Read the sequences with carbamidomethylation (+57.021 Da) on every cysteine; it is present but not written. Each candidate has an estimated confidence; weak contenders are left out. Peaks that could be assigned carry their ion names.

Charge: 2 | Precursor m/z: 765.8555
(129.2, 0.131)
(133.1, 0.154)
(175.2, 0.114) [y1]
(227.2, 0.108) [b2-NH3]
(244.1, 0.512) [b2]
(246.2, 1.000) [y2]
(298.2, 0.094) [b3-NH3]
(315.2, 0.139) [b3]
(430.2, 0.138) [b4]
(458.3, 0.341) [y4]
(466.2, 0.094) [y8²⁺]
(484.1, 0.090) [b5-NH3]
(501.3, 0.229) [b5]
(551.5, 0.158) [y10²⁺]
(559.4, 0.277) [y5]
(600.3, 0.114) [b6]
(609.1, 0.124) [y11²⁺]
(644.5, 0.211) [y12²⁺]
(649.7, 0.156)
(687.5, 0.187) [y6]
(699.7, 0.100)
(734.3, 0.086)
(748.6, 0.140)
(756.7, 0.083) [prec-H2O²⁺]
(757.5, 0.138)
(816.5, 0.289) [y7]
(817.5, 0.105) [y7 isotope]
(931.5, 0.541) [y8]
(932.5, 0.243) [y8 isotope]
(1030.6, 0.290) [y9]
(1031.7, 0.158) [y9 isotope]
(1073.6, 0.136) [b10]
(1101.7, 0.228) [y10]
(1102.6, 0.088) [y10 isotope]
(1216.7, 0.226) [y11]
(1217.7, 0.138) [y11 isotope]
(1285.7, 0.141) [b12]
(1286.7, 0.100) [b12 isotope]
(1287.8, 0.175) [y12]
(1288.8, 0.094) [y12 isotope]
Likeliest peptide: DQADAVDEKTPDAR (99%)
PTMs: none
Elemental formula: C61H99N19O27
Theoretical neutral mass: 1529.6958 Da
Backbone bonds with an ion: 11 of 13
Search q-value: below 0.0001
From protein: Transmembrane protein (TGME49_213610, S8F907)
Species: Toxoplasma gondii
Precursor neutral mass: 1529.696 Da
Order not shown by the fragments: D1-Q2, P11-D12

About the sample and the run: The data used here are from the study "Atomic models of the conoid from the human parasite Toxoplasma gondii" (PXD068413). The sample under study is from Toxoplasma gondii. Protease: trypsin. These spectra were measured on Orbitrap Eclipse. Low-resolution MS/MS; allow 0.5 m/z on fragment masses.